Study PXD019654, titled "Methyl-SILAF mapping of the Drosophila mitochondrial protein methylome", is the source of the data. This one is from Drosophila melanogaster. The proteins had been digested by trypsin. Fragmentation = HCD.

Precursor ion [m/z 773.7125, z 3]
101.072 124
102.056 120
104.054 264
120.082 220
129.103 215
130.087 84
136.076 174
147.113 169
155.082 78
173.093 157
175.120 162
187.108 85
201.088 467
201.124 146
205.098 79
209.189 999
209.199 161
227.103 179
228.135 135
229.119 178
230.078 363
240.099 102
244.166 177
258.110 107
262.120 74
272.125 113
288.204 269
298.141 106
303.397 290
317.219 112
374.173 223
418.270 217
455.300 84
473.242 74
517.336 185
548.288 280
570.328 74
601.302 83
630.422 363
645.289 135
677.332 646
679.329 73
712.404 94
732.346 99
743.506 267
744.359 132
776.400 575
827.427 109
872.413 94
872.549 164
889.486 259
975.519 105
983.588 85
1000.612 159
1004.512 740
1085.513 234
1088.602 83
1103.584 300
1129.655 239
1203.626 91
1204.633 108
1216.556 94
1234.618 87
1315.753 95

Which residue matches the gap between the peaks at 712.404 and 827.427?
The match is aspartate (D): gap 115.023, residue mass 115.027.

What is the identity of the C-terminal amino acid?
Arginine, written R.

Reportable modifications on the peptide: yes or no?
No, none.

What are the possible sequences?
INKVDAADEEMVDLVEMEIR (almost certain, 99%)

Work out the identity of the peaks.
102.06 (immonium E); 104.05 (immonium M); 175.12 (y1); 228.14 (b2); 258.11 (internal DAA); 288.20 (y2); 455.30 (b4); 473.24 (internal LVEM); 548.29 (y4); 570.33 (b5); 677.33 (y5); 712.40 (b7); 776.40 (y6); 827.43 (b8); 889.49 (y7); 1004.51 (y8); 1085.51 (b10); 1103.58 (y9); 1216.56 (b11); 1234.62 (y10)

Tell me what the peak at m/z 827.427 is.
The peak at m/z 827.427 is the ion b8, which here means the first 8 residues (INKVDAAD), charge 1+.

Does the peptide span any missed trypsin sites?
Missed cleavages: 1; C-terminal to K3.